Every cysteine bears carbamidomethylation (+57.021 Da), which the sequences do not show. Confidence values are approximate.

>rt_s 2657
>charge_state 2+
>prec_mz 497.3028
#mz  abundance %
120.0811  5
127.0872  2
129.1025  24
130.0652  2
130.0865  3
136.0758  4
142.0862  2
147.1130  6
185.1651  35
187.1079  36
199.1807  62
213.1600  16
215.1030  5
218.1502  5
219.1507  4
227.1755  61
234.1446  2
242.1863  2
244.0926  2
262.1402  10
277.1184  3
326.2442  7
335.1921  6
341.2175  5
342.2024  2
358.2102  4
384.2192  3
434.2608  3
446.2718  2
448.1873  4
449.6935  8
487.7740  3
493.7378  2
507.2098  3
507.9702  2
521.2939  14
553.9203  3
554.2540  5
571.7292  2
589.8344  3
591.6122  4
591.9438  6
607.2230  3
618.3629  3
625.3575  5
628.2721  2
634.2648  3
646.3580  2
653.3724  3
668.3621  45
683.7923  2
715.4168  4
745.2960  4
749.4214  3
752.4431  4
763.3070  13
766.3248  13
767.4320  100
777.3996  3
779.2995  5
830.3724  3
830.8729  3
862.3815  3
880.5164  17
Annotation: 120.0811 (F immonium), 129.1025 (y1-18), 130.0865 (y1-17), 147.1130 (y1), 185.1651 (internal LV-28), 187.1079 (internal SV), 199.1807 (a2), 213.1600 (internal LV), 227.1755 (b2), 234.1446 (y2), 326.2442 (b3), 335.1921 (y3), 384.2192 (y7(2+)), 434.2608 (y4), 521.2939 (y5), 668.3621 (y6), 749.4214 (y7-18), 767.4320 (y7), 880.5164 (y8)
Best match: ILVFSVTSK, 99%
Formula: C47H80N10O13 | Calculated monoisotopic mass: 992.5906 Da | Precursor error: +0.4 ppm | From protein: GTP-binding protein Di-Ras1 (DIRAS1, O95057) | Location: 83-91 | Protein's organism: Homo sapiens | Precursor neutral mass: 992.591 Da | Order taken from the database: none

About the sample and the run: The sample material stems from Homo sapiens. Tandem mass spectra were obtained by HCD.